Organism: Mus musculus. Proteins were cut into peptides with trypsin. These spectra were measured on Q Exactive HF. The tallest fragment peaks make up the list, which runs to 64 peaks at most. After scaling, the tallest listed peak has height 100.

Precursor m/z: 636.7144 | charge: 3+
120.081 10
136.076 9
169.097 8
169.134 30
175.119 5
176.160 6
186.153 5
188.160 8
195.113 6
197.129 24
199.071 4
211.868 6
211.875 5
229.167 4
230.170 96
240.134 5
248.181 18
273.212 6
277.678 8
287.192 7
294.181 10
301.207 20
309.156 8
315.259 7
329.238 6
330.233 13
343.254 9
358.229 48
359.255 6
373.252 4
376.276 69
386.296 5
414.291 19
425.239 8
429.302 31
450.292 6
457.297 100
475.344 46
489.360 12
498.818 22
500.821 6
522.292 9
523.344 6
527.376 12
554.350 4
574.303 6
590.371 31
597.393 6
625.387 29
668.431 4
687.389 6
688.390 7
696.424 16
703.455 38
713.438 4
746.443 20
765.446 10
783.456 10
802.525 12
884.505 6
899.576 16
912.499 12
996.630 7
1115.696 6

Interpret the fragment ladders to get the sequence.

Precursor m/z 636.7144, charge 3+, neutral mass 1907.121 Da.

The y series goes from the C-terminus, and its starting value is water plus a proton (19.018):
y1 376.276: +357.258 = K(+229.16)
y2 475.344: +99.068 = V
y3 590.371: +115.027 = D
y4 703.455: +113.084 = L/I
y5 802.525: +99.070 = V
y6 899.576: +97.051 = P
y7 996.630: +97.054 = P
End of the y ladder to MH+: 911.50 = a stretch that the mass alone does not identify

b series (read from the N-terminus; start 1.007, a proton):
b1 287.192: +286.185 = G with the terminal +229.16
b2 358.229: +71.037 = A
b3 457.297: +99.068 = V
b4 554.350: +97.053 = P
b5 625.387: +71.037 = A
b6 696.424: +71.037 = A
b7 783.456: +87.032 = S
b8 912.499: +129.043 = E

The assignment is [TMT6plex]-GAVPAASEPPVLDVK[TMT6plex], and calculation gives its mass as 1907.113 Da. These steps cannot tell L from I.

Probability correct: 99%
Annotation: int PA 169.097; int VP-28 169.134; int PP 195.113; int VP 197.129; tag ion 230.170; int PAA 240.134; b1 287.192; int PPV 294.181; a2 330.233; b2 358.229; y1 376.276; int PVLD 425.239; a3 429.302; y6(2+) 450.292; b3 457.297; y2 475.344; y7(2+) 498.818; int PPVLD 522.292; b4 554.350; y3 590.371; a5 597.393; b5 625.387; a6 668.431; b6 696.424; y4 703.455; b7-18 765.446; b7 783.456; y5 802.525; a8 884.505; y6 899.576; b8 912.499; y7 996.630